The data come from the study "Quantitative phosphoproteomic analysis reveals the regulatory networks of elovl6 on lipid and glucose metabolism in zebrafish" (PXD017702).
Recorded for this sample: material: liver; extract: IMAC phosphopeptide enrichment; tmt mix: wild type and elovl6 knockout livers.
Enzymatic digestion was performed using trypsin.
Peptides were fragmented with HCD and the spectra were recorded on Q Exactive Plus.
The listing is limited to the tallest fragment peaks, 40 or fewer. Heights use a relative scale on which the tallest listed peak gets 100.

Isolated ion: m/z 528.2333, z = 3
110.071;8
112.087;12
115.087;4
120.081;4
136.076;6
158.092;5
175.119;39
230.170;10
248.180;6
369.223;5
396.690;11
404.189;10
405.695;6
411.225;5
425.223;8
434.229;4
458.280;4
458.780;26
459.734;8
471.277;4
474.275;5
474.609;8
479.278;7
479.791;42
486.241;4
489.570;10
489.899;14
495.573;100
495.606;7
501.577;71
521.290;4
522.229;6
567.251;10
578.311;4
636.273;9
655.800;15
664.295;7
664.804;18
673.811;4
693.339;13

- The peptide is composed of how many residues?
  12 amino acid residues.

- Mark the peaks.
  175.12 -> y1 +R, 404.19 -> y4 +GGD, 567.25 -> y5 +Y, 521.29 -> b3 +(+229.16)-SFG, 578.31 -> b4 +G, 693.34 -> b5 +D, 425.22 -> b6(2+) +R, 158.09 -> y1-NH3, 636.27 -> y6-H3PO4, 396.69 -> y7-H3PO4(2+), 459.73 -> b7-H3PO4(2+), 655.80 -> b11-H3PO4(2+), 495.57 -> precursor-H3PO4(3+), 522.23 -> precursor-H2O(3+), 112.09 -> imm. R-NH3, 120.08 -> imm. F, 136.08 -> imm. Y, 230.17 -> whole tag

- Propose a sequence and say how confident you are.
  (+229.16)-SFGGDRS(+79.97)YGGDR [high]

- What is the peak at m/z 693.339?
  That peak, m/z 693.339, is b5: the first 5 residues (SFGGD), charge 1+.

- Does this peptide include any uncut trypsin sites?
  Yes: after R6 (1 in all).

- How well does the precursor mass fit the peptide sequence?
  Error in ppm: +0.3 (calculated m/z 528.2331).